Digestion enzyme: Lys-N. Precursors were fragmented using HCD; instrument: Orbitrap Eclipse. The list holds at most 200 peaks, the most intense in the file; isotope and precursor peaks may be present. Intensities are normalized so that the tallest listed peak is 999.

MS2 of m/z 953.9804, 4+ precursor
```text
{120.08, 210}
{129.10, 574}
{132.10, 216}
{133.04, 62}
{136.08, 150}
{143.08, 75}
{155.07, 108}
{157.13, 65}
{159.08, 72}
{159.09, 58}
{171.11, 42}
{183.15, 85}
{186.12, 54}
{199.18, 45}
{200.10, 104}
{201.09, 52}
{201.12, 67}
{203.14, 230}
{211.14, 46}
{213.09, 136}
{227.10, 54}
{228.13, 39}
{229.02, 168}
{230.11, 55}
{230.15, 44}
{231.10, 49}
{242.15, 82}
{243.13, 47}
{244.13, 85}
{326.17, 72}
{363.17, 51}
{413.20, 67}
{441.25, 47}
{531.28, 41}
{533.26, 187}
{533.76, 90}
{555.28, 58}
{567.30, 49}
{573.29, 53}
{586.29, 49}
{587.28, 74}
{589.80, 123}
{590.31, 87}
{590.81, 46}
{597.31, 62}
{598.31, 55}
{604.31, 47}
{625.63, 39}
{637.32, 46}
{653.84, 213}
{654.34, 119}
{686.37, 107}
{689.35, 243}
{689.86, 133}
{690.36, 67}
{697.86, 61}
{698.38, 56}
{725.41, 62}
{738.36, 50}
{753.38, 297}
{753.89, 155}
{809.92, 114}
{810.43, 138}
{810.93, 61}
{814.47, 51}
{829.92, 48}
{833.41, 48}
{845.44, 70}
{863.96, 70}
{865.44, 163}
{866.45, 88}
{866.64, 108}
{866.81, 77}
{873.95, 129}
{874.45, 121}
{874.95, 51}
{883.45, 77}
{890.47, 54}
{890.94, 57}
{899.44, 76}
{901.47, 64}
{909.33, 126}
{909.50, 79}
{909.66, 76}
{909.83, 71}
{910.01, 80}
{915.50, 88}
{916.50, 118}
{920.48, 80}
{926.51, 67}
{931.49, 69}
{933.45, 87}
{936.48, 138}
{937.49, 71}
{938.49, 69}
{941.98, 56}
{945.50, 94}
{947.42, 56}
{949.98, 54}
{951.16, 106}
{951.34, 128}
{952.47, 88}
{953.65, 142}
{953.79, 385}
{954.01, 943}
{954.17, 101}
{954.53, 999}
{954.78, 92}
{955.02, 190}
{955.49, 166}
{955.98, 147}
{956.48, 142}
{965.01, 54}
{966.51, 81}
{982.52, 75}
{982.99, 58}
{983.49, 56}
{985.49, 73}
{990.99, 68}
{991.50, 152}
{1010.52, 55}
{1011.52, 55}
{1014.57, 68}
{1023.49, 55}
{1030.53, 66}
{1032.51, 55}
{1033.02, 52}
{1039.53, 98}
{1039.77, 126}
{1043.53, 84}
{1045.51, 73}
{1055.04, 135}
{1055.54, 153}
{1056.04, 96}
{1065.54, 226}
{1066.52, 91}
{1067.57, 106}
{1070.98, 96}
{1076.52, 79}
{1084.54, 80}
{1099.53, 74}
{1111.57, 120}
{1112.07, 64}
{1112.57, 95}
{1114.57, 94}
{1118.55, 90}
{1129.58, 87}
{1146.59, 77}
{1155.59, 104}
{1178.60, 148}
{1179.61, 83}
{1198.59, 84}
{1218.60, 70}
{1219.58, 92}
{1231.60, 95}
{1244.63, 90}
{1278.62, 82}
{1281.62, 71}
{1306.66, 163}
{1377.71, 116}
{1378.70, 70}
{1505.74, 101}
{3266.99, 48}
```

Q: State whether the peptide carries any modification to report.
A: Yes, the peptide is modified: oxidation on M23.

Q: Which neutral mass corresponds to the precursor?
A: Subtract 1.00728 from the m/z and multiply the result by 4: 3811.892 Da.

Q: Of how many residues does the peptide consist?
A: 34 residues.

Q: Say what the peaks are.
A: 132.10 -> y1, 203.14 -> y2, 686.37 -> y7, 814.47 -> y8, 915.50 -> y9, 1014.57 -> y10, 1218.60 -> y22^2, 865.44 -> b7, 936.48 -> b8, 1065.54 -> b9, 533.26 -> b9^2, 1178.60 -> b10, 589.80 -> b10^2, 1306.66 -> b11, 653.84 -> b11^2, 1377.71 -> b12, 689.35 -> b12^2, 1505.74 -> b13, 753.38 -> b13^2, 809.92 -> b14^2, 873.95 -> b15^2, 637.32 -> b16^3, 990.99 -> b17^2, 1055.04 -> b18^2, 1111.57 -> b19^2, 211.14 -> b2-NH3, 1146.59 -> b20-NH3^2, 230.11 -> SAA internal, 326.17 -> PDL internal, 363.17 -> QYA internal, 413.20 -> PDLS internal, 136.08 -> imm Y, 533.76 -> b9^2 iso1, 590.31 -> b10^2 iso1, 590.81 -> b10^2 iso2, 654.34 -> b11^2 iso1, 689.86 -> b12^2 iso1, 690.36 -> b12^2 iso2, 753.89 -> b13^2 iso1, 866.45 -> b7 iso1, 874.45 -> b15^2 iso1, 874.95 -> b15^2 iso2, 937.49 -> b8 iso1, 1055.54 -> b18^2 iso1, 1056.04 -> b18^2 iso2, 1112.07 -> b19^2 iso1, 1112.57 -> b19^2 iso2, 1179.61 -> b10 iso1

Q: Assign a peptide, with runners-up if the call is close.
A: KVHEEEIAELQAQIQYAQISVEM[+15.9949]DVTKPDLSAAL
Reliability: 0.99

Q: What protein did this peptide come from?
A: Neurofilament light polypeptide (NEFL, P07196), residues 225 to 258.